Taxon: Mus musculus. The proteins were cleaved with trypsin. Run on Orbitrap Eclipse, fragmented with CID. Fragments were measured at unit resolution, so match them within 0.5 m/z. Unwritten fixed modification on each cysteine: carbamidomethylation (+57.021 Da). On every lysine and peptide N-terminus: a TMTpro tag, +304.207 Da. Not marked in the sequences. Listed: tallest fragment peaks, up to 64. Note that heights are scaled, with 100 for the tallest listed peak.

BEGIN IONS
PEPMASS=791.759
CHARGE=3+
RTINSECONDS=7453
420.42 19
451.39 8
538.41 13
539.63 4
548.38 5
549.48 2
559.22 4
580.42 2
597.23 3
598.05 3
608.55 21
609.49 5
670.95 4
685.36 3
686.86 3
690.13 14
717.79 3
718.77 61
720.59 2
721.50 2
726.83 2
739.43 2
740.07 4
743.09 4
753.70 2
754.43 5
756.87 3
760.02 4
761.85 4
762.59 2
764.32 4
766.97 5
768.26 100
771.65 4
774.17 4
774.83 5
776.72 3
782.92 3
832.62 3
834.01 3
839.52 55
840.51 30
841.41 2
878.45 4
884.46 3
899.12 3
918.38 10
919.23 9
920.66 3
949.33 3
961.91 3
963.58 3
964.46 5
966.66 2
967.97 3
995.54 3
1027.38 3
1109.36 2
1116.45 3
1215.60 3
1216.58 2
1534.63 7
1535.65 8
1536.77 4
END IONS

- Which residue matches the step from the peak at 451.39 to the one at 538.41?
  The gap equals 87.02 and corresponds to serine (S), which has a residue mass of 87.03.

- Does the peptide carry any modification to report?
  Modifications to report: none.

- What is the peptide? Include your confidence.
  DEGSYFLVYGVPGFSK
Match probability: 99%

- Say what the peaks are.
  768.26  b11 2+
718.77  b10 2+
839.52  y5
840.51  y5 13C
608.55  b8 2+
420.42  y5 2+ or b1
690.13  b9 2+
538.41  y2
918.38  b14 2+
451.39  y1
1215.60  b8
995.54  y7
920.66  y6-H2O
884.46  y13 2+
1216.58  b8 13C